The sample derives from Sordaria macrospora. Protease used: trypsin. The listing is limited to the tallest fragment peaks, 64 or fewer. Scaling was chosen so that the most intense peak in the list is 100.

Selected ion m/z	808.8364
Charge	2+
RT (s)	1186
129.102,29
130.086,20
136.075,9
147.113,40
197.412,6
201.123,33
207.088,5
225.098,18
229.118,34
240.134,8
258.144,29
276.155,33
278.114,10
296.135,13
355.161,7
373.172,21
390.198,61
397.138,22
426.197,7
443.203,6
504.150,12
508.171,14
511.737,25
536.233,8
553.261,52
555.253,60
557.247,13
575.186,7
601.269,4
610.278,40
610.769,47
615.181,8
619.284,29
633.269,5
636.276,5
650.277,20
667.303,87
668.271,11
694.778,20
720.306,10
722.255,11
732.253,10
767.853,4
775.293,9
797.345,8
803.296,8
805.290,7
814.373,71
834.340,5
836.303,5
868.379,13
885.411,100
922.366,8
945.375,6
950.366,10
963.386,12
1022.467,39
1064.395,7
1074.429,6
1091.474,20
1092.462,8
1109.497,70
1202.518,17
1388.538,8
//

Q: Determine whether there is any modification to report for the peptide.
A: Affirmative: trioxidation on C3.

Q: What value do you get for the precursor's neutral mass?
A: 1615.658 Da; that is (m/z − 1.00728) times 2.

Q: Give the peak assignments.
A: 147.113 y1 +K, 276.155 y2 +E, 390.198 y3 +N, 553.261 y4 +Y, 667.303 y5 +N, 814.373 y6 +F, 885.411 y7 +A, 443.203 y7^2, 1022.467 y8 +H, 511.737 y8^2, 1109.497 y9 +S, 555.253 y9^2, 619.284 y10^2 +Q, 1388.538 y11 +C(triox), 694.778 y11^2, 229.118 b2 +VE, 508.171 b4 +C(triox)Q, 732.253 b6 +SH, 803.296 b7 +A, 950.366 b8 +F, 129.102 y1-18, 130.086 y1-17, 258.144 y2-18, 373.172 y3-17, 536.233 y4-17, 650.277 y5-17, 797.345 y6-17, 868.379 y7-17, 1092.462 y9-17, 610.278 y10-18^2, 610.769 y10-17^2, 201.123 a2, 922.366 a8, 207.088 internal SH-18, 225.098 internal SH, 278.114 internal NY, 296.135 internal SHA, 504.150 internal C(triox)QSH, 136.075 imm. Y

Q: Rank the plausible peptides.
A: {"VEC(triox)QSHAFNYNEK": 0.90}

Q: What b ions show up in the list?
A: b2, b4, b6, b7 and b8.

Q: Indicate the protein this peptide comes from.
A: Proteasome subunit alpha type (SMACR_01694, A0A8S9A458), residues 94 to 106.

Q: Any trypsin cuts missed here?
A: Zero.